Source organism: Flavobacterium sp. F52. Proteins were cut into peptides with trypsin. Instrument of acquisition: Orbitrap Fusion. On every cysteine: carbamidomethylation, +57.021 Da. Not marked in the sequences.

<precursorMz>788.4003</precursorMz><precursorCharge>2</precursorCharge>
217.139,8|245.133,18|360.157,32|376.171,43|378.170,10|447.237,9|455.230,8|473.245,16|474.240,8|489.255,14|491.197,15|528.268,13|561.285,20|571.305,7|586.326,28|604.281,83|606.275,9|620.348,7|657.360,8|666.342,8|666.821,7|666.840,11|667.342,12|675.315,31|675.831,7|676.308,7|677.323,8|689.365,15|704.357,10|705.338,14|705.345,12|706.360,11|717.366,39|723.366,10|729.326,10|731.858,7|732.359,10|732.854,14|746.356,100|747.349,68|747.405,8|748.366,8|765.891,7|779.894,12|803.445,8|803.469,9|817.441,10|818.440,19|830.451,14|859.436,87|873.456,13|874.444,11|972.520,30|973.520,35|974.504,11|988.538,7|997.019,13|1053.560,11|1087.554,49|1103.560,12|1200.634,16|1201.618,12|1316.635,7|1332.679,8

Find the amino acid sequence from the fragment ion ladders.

The 2+ precursor ion, m/z 788.4003, has neutral mass 1574.786 Da.

Reading the y ions from the C-terminus, with water plus a proton (19.018) as the start:
y? 447.237: +428.219 = an unresolved gap
y? 561.285: +114.048 = N
y? 675.315: +114.030 = N
y? 746.356: +71.041 = A
y? 859.436: +113.080 = L/I
y? 972.520: +113.084 = L/I
y? 1087.554: +115.034 = D
y? 1200.634: +113.080 = L/I
Last y ion to MH+: 375.16 = an unresolved gap

b series, N-terminal residue first, counted from a proton (1.007):
b2 245.133: +244.126 = a gap (could be F + P, or L/I + M, in either order)
b3 376.171: +131.038 = M
b4 489.255: +113.084 = L/I
b5 604.281: +115.026 = D
b6 717.366: +113.085 = L/I
b7 830.451: +113.085 = L/I

These steps get as far as [gap 244.126]MLDLLANN[gap 428.219], leaving the gaps open. L = Leu or Ile.

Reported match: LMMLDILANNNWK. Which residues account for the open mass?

Gap 244.126 -> LM (244.125)
Gap 428.219 -> NWK (428.217)
Whole peptide: calculated 1574.795 Da, measured 1574.786.

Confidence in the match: very strong, 99%
Assigned peaks: 447.237 y3 | 561.285 y4 | 675.315 y5 | 746.356 y6 | 859.436 y7 | 972.520 y8 | 1087.554 y9 | 1200.634 y10 | 666.342 y11(2+) | 731.858 y12(2+) | 245.133 b2 | 376.171 b3 | 489.255 b4 | 604.281 b5 | 717.366 b6 | 830.451 b7 | 729.326 y6-NH3 | 217.139 a2 | 779.894 prec-NH3(2+) | 360.157 internal MLD | 473.245 internal MLDI | 491.197 internal MMLD | 666.840 y11(2+) 13C | 667.342 y11(2+) 13C2 | 732.359 y12(2+) 13C | 973.520 y8 13C